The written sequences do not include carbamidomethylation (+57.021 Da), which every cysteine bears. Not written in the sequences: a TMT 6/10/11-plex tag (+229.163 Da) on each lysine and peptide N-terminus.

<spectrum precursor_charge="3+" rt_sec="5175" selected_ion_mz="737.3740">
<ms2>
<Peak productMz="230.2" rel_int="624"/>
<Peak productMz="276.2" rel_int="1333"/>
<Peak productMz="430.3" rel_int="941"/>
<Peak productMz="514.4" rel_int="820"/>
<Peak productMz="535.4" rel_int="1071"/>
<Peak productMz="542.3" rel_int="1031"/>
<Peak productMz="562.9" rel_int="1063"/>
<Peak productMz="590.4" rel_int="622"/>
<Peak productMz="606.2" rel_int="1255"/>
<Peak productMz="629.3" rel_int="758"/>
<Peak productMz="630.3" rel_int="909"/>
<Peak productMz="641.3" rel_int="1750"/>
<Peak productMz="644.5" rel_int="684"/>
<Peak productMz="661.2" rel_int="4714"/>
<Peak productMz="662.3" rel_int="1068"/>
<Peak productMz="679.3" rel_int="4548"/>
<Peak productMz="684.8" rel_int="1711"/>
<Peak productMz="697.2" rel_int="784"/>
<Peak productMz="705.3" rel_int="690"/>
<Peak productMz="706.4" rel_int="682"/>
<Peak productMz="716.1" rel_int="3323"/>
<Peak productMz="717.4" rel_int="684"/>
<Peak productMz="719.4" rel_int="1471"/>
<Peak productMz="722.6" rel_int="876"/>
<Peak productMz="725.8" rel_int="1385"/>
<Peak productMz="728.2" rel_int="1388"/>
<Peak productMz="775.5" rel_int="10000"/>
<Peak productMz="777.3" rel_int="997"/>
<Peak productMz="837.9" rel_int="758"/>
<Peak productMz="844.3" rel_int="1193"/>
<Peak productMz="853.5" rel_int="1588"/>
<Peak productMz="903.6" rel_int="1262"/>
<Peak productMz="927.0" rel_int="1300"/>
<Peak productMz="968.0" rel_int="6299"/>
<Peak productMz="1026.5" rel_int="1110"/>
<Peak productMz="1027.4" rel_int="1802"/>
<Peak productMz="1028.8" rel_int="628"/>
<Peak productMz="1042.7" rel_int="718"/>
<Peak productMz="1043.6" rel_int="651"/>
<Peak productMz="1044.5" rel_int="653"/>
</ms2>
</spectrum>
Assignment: QAIVPDRDYFDAGQETR, very strong
PTMs: only the fixed ones | Elemental formula: C93[13C]4H149N26[15N]O32 | Calculated mass: 2209.0966 Da | Precursor mass error: +1.6 ppm | Matched intensity: 56% | Bonds covered: 9 of 16 | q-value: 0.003 | Protein match: 4Fe-4S dicluster domain-containing protein (PAPYR_4505, A0ABQ8UKW8) | Protein positions: 155-171 | Protein's organism: Paratrimastix pyriformis | Precursor neutral mass: 2209.100 Da | Peptide ends: one end was not made by the enzyme
Marked peaks: 276.2 is y2+, 542.3 is b3+, 562.9 is b8++, 641.3 is b4+, 644.5 is b9++, 661.2 is y6+, 662.3 is y6+ isotope, 679.3 is y11++, 775.5 is b11++, 853.5 is b6+, 903.6 is b14++, 927.0 is y16++, 968.0 is b15++

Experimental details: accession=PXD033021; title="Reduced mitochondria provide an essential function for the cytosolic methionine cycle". Organism of origin: Paratrimastix pyriformis. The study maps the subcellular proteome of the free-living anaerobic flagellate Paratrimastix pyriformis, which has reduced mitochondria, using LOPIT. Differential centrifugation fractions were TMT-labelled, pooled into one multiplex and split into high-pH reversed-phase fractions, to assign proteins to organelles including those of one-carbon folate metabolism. The sample: material: cells; tmt channels: differential centrifugation subcellular fractions (LOPIT). Proteins were subjected to digestion with trypsin. These are CID spectra acquired on Orbitrap Fusion. Fragment masses are of low resolution, good to about 0.5 m/z.